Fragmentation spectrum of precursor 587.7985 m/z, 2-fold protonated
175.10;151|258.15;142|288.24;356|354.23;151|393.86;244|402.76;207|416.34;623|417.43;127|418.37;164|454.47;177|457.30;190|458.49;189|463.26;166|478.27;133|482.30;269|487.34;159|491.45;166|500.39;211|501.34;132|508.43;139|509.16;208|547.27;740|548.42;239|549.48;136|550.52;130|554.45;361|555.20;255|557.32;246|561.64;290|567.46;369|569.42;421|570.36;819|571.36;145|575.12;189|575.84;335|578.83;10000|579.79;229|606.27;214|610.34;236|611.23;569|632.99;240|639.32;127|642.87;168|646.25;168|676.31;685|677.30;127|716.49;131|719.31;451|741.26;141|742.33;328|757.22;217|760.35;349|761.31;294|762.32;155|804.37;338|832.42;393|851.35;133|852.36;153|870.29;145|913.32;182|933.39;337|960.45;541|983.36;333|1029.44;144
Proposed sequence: QLEQEMQIR
Certainty: high
Theoretical neutral mass: 1173.5812 Da
Precursor error: +1.1 ppm
Share of listed intensity explained: 59%
Bond coverage: 6 of 8
Observed mass: 1173.582 Da
Annotation:
m/z 288.24: y2
m/z 402.76: y6++
m/z 416.34: y3
m/z 417.43: y3 iso1
m/z 482.30: b4-NH3
m/z 547.27: y4
m/z 548.42: y4 iso1
m/z 578.83: precursor-H2O++
m/z 610.34: b5-H2O
m/z 611.23: b5-NH3
m/z 676.31: y5
m/z 677.30: y5 iso1
m/z 742.33: b6-NH3
m/z 804.37: y6
m/z 933.39: y7
m/z 983.36: b8-NH3

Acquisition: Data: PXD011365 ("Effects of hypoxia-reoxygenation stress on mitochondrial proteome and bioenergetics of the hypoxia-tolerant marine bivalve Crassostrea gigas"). Sample species: Magallana gigas. Conditions of this sample: material: gill mitochondria; extract: phosphoprotein-enriched mitochondrial proteins. Enzyme: trypsin. Fragment masses are of low resolution, good to about 0.5 m/z.